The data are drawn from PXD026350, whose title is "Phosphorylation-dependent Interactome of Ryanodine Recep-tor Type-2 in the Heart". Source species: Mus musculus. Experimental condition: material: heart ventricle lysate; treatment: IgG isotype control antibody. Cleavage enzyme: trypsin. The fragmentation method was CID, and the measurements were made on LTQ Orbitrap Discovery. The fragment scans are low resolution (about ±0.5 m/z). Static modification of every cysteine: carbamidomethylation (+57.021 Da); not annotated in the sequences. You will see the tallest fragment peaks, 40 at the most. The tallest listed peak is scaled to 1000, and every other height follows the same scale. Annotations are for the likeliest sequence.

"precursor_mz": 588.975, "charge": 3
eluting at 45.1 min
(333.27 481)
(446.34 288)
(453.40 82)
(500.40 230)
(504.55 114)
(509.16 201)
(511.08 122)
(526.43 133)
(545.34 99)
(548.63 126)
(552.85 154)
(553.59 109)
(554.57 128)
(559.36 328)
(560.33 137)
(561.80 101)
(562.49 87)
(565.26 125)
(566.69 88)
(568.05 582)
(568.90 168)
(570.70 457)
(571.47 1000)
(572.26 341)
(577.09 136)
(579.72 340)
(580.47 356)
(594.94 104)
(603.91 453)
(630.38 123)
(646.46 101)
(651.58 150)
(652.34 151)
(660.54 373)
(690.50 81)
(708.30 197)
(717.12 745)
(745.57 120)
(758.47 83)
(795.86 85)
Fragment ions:
* 333.27 = y3
* 446.34 = y4
* 559.36 = y5
* 630.38 = y6
* 758.47 = y7
* 453.40 = y8^2
* 562.49 = y10^2
* 504.55 = b9^2
* 603.91 = b11^2
* 660.54 = b12^2
* 717.12 = b13^2
* 745.57 = b14^2
* 795.86 = b15^2
* 560.33 = y5+i
Interpretation: VRISADAM(+15.99)M(+15.99)QALLGTR (confidence 0.99)
Modified residues: oxidation on M8 and oxidation on M9; Chemical formula: C72H129N23O24S2; Calculated monoisotopic mass: 1763.9022 Da; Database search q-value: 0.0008; Source protein: Troponin I, cardiac muscle (Tnni3, P48787); Protein positions: 148-163; Species: Mus musculus; Observed mass: 1763.903 Da